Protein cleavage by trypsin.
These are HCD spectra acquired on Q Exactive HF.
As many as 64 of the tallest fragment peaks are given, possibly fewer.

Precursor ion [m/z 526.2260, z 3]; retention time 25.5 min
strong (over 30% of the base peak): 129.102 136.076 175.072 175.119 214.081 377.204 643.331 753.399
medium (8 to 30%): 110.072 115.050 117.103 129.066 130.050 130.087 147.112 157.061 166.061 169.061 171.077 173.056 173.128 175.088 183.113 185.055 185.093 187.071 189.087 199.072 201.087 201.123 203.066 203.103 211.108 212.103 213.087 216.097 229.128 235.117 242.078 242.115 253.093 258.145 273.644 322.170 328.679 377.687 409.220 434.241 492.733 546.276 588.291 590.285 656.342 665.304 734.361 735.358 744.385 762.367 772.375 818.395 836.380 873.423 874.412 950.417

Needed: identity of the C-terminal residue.
Arginine, i.e. R.

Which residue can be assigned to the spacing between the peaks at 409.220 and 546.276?
The spacing of 137.056 matches histidine (H), whose residue mass is 137.059.

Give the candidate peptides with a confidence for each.
DSGDNSQTEPHSFR
Probability correct: 0.99

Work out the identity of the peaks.
110.072 imm H | 175.072 a2 | 175.119 y1 | 185.055 b2-18 | 203.066 b2 | 242.078 b3-18 | 273.644 y4^2 | 322.170 y5^2 | 377.687 y6-18^2 | 409.220 y3 | 492.733 y8-17^2 | 546.276 y4 | 643.331 y5 | 772.375 y6 | 873.423 y7

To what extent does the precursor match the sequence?
Using the theoretical m/z of 526.2256, one obtains an error of +0.8 ppm.

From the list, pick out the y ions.
y1, y3, y4, y5, y6 and y7.